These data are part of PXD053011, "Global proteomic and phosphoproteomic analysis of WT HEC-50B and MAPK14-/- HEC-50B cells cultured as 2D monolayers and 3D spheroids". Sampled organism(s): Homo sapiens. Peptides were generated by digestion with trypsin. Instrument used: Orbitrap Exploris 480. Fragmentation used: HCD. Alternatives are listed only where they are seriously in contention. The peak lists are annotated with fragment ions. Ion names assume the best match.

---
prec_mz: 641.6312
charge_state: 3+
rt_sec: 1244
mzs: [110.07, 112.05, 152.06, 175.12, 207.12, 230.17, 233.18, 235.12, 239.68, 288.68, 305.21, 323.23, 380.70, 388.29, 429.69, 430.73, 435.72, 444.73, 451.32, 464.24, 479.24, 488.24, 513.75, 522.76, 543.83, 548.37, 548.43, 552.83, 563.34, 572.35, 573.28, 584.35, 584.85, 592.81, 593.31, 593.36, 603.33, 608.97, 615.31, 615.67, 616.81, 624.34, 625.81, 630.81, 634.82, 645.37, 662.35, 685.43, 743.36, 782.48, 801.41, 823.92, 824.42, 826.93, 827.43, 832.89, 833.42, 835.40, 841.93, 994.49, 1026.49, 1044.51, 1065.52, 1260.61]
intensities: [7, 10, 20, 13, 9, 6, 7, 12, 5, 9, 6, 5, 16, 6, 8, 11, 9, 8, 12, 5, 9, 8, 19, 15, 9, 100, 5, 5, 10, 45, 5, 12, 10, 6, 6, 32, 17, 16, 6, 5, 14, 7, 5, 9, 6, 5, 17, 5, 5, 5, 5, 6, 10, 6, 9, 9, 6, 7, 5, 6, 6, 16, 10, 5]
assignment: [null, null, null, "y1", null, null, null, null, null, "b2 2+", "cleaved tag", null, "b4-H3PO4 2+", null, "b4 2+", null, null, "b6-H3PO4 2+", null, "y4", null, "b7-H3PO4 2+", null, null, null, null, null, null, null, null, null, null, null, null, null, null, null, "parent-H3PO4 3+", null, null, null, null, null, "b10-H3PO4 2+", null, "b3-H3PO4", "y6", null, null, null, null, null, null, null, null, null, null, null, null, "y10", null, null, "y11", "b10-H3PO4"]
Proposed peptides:
- (tmtpro)-RDS(ph)DAGSSTPTTSTR 0.99
Molecular formula: C66[13C]7H125N22[15N]2O34P
Calculated mass: 1921.8703 Da
Mass error: +0.8 ppm
Intensity explained: 20%
Cleavages seen: 6 of 14
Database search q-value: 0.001
From protein: SWI/SNF-related matrix-associated actin-dependent regulator of chromatin subfamily A member 4 (SMARCA4, P51532)
Observed mass: 1921.872 Da
Residues the ladder does not order: R1-D2, S3-D4, G6-T9, P10-T11, T12-T14